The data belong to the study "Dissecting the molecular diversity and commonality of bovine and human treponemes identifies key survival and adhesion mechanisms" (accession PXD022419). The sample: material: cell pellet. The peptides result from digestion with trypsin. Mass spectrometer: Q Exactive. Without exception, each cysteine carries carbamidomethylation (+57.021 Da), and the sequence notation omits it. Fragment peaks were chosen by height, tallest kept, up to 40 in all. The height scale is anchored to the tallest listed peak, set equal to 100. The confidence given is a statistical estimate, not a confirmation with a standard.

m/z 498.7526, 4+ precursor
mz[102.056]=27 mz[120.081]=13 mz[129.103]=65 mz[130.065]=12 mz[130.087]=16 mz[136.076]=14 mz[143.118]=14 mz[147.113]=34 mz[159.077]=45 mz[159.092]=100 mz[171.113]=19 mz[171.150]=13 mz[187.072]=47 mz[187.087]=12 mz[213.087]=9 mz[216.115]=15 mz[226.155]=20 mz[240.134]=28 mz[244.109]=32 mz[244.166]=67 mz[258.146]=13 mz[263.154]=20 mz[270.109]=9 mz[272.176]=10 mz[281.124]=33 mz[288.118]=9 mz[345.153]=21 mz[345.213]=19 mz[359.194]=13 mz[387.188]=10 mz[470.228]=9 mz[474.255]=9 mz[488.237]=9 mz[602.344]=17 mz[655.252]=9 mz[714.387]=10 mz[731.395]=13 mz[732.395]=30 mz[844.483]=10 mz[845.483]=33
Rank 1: KDAQHYFSESQPSINLK (confidence 60%)
Neutral mass: 1990.981 Da
Peak labels:
mz[102.056]=27(immonium E) mz[120.081]=13(immonium F) mz[129.103]=65(y1-H2O) mz[130.065]=12(?) mz[130.087]=16(y1-NH3) mz[136.076]=14(immonium Y) mz[143.118]=14(?) mz[147.113]=34(y1) mz[159.077]=45(?) mz[159.092]=100(?) mz[171.113]=19(?) mz[171.150]=13(?) mz[187.072]=47(?) mz[187.087]=12(?) mz[213.087]=9(?) mz[216.115]=15(?) mz[226.155]=20(?) mz[240.134]=28(?) mz[244.109]=32(?) mz[244.166]=67(y4++) mz[258.146]=13(?) mz[263.154]=20(?) mz[270.109]=9(?) mz[272.176]=10(?) mz[281.124]=33(?) mz[288.118]=9(?) mz[345.153]=21(?) mz[345.213]=19(?) mz[359.194]=13(?) mz[387.188]=10(?) mz[470.228]=9(?) mz[474.255]=9(?) mz[488.237]=9(?) mz[602.344]=17(?) mz[655.252]=9(?) mz[714.387]=10(?) mz[731.395]=13(?) mz[732.395]=30(?) mz[844.483]=10(?) mz[845.483]=33(?)